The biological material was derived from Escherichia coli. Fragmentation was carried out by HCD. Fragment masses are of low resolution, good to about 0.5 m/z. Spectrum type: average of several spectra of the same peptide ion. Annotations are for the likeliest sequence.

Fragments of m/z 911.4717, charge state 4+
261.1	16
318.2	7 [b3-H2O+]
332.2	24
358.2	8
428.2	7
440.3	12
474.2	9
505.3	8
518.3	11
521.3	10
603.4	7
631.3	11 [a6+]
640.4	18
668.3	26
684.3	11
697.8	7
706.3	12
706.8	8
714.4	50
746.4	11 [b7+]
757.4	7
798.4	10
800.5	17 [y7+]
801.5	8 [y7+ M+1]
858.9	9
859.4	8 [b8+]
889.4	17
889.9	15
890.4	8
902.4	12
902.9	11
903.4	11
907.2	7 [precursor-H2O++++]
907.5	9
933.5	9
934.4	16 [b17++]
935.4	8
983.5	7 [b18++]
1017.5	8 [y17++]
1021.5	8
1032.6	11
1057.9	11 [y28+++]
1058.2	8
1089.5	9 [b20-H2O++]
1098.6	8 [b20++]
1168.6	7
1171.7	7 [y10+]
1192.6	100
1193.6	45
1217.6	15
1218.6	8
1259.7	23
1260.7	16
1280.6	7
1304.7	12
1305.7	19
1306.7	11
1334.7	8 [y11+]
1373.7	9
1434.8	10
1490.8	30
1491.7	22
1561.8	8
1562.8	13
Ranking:
1. GN(+0.98)YHSVSITINATHIEQVETLYEELGKIDIVR	more likely than not
2. GNYHSVSITIN(+0.98)ATHIEQVETLYEELGKIDIVR	less likely
These differ only in where the modification sits.
Taxon: Escherichia coli